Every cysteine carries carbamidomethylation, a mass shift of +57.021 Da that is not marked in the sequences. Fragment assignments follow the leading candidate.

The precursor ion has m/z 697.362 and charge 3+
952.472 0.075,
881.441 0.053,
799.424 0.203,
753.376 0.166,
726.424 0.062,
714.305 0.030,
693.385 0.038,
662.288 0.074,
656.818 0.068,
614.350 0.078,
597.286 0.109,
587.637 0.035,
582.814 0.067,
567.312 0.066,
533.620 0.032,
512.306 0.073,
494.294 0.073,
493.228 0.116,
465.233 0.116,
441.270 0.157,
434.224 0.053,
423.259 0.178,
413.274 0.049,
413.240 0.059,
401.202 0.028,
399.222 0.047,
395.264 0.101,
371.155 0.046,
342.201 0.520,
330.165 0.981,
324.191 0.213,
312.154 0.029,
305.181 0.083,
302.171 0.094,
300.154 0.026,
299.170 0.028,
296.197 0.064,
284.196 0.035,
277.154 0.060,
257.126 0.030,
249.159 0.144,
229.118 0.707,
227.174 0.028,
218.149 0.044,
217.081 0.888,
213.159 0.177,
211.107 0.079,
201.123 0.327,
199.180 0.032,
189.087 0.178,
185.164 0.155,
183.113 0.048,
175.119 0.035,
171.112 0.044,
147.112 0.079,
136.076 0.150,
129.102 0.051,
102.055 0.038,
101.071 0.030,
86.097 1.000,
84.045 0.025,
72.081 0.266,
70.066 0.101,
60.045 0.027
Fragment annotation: 60.045 a1, 70.066 imm(P), 72.081 imm(V), 84.045 imm(E-H2O), 86.097 imm(L/I), 101.071 imm(Q), 102.055 imm(E), 136.076 imm(Y), 175.119 y1, 189.087 a2, 217.081 b2, 249.159 internal IY-CO, 277.154 internal IY, 302.171 a3, 312.154 b3-H2O, 330.165 b3, 371.155 internal PDGT, 465.233 a4, 493.228 b4, 587.637 y16+++, 614.350 y11++, 693.385 y13++, 726.424 y6, 799.424 y15++
Candidates, best first:
1. SEIYPDGTPGHPLPVNIQR: 90%
Explained intensity: 52%
Bond coverage: 7 of 18
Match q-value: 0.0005
Protein's organism: Cryptococcus neoformans
Neutral mass: 2089.064 Da
Probably mixed in: EVIVAQGVYESAK, 2+, precursor 696.87. Ions: 147.112 y1, 218.149 y2, 229.118 b2, 305.181 y3, 342.201 b3, 434.224 y4, 441.270 b4, 512.306 b5, 597.286 y5, 753.376 y7, 952.472 y9

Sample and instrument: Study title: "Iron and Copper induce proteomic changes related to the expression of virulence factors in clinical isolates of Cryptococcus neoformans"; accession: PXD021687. The sample was sourced from Cryptococcus neoformans VNI. Protease: trypsin. MS used: Q Exactive HF.